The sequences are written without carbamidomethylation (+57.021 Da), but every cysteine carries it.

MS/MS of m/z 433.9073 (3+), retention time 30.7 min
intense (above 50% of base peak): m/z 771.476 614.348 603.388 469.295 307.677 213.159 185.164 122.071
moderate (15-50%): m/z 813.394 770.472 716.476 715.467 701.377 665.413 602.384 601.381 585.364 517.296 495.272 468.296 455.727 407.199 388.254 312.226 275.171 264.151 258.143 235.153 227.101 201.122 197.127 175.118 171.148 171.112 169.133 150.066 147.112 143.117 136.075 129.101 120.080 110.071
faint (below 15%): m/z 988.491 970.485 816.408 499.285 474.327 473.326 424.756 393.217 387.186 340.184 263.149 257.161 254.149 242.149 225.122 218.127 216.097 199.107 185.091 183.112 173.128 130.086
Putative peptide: VLVATDSPELQK, probability 99%
PTMs: none | Mass error: -6.2 ppm | Intensity explained: 35% | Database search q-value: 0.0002 | Observed mass: 1298.700 Da | Order not shown by the fragments: V1-L2, A4-T5
Assigned peaks:
185.16	a2
213.16	b2
614.35	y5
307.68	y5++
129.10	y1-H2O
147.11	y1
388.25	y3
517.30	y4
258.14	y2-NH3
312.23	b3
701.38	y6
275.17	y2
130.09	y1-NH3
340.18	internal PEL
387.19	internal VATD
816.41	y7
257.16	y2-H2O
970.49	y9-H2O
499.29	y4-H2O
988.49	y9

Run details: The peptides result from digestion with trypsin. Fragmentation was carried out by HCD, with Orbitrap Exploris 480 as the instrument.